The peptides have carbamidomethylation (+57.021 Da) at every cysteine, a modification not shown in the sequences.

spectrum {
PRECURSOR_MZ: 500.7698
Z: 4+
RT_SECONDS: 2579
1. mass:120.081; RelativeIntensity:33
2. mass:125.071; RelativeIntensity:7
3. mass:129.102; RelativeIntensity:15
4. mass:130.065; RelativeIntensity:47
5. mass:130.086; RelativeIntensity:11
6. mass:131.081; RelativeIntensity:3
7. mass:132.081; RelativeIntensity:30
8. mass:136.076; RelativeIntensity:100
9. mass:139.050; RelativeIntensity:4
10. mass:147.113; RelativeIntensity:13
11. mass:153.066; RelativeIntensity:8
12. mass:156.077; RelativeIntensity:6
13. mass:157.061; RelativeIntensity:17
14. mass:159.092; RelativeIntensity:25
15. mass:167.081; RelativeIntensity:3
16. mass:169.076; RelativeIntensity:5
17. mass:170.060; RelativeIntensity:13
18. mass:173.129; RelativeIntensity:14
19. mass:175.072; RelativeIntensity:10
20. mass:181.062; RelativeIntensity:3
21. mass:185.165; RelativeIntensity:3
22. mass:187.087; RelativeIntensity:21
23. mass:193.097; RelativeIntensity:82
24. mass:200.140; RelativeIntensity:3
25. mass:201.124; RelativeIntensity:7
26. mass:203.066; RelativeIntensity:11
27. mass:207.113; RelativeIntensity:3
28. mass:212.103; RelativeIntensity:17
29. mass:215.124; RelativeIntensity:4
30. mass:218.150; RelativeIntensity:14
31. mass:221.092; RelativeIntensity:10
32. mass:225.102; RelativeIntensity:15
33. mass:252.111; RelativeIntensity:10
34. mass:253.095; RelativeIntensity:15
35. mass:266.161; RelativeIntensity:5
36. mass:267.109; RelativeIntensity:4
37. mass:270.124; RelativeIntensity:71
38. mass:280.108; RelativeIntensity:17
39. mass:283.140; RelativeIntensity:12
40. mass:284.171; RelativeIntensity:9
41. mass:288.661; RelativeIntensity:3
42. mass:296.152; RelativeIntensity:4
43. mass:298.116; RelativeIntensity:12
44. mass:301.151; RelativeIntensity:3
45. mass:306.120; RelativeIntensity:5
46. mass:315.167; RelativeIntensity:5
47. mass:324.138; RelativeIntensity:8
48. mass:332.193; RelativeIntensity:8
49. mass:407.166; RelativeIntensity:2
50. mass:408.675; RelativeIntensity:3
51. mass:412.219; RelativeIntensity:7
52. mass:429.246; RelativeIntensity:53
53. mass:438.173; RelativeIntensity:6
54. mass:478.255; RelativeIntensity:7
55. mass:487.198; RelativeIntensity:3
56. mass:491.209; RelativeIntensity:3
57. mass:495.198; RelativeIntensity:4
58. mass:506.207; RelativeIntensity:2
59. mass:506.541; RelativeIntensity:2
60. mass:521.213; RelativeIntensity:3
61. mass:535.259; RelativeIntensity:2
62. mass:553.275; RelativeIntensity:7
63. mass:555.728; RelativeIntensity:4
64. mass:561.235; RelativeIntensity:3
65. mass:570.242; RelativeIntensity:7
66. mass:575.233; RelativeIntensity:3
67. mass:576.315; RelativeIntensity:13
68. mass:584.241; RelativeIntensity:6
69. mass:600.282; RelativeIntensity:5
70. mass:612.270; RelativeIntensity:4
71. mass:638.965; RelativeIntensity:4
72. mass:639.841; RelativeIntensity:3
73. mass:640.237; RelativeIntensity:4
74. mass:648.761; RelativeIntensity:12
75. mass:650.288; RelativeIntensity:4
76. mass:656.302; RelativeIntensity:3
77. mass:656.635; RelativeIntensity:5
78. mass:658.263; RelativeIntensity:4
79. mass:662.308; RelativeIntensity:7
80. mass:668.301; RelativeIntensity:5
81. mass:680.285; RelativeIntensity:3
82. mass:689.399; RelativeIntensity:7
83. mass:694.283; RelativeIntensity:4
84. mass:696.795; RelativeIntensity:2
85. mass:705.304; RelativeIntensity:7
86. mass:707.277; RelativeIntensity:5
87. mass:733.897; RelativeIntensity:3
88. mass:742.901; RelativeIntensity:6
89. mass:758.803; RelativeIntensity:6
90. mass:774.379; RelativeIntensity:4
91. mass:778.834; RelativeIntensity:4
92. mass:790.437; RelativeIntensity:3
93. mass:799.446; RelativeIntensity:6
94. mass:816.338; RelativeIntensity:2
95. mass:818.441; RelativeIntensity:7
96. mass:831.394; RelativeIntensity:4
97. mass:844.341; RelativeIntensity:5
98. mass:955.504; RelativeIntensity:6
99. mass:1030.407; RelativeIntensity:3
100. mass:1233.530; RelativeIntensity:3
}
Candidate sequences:
  SDSLLSLRPLHIDGPDHK: 90%
Modified residues: none | Formula: C87H142N26O28 | Calculated mass: 1999.0487 Da | Precursor mass error: +0.7 ppm | Share of listed intensity explained: 11% | Cleavages seen: 7 of 17 | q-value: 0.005 | Protein's organism: Bos taurus | Neutral mass: 1999.050 Da | Peptide ends: one end was not made by the enzyme | Stretches of unproven order: S1-D2, S3-L4, S6-I12, G14-D16
Fragment matches:
129.10 y1-18
147.11 y1
130.09 y1-17
203.07 b2
175.07 a2
284.17 y2
553.28 y5
799.45 y14^2+
742.90 y13^2+
668.30 y6
266.16 y2-18
650.29 y6-18
790.44 y14-18^2+
733.90 y13-18^2+
535.26 y5-18

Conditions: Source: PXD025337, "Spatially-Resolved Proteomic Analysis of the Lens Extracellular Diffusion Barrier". Taxon: Bos taurus. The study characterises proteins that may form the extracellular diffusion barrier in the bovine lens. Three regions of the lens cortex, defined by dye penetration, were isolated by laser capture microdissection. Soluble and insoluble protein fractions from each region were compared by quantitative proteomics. Conditions of this sample: material: lens cortex (laser capture microdissected). Protease: trypsin. Acquisition: HCD on Q Exactive Plus.